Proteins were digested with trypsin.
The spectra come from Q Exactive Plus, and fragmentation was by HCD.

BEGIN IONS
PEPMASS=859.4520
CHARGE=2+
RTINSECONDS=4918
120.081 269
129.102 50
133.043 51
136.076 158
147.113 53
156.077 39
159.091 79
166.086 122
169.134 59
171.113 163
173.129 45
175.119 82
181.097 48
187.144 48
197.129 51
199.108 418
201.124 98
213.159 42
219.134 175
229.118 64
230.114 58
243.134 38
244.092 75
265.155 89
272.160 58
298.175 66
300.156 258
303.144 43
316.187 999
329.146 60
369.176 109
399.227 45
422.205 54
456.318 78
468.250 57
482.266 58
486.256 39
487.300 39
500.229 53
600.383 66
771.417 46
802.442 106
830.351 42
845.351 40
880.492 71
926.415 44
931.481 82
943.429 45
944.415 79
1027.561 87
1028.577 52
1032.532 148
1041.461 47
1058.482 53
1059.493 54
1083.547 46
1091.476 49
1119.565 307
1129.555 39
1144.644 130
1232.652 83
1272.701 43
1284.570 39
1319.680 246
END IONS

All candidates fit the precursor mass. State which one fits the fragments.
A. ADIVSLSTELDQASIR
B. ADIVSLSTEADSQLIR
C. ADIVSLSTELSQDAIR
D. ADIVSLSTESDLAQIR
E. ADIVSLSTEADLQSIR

D (ADIVSLSTESDLAQIR).

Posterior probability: 99%
Explained peaks: {"y10": 1119.57, "b3": 300.16, "y12": 1319.68, "y9": 1032.53, "y7": 802.44, "y11": 1232.65, "y8": 931.48, "y1": 175.12, "y5": 600.38, "a3": 272.16, "b5-H2O": 468.25, "b4": 399.23, "b5": 486.26, "y4": 487.30}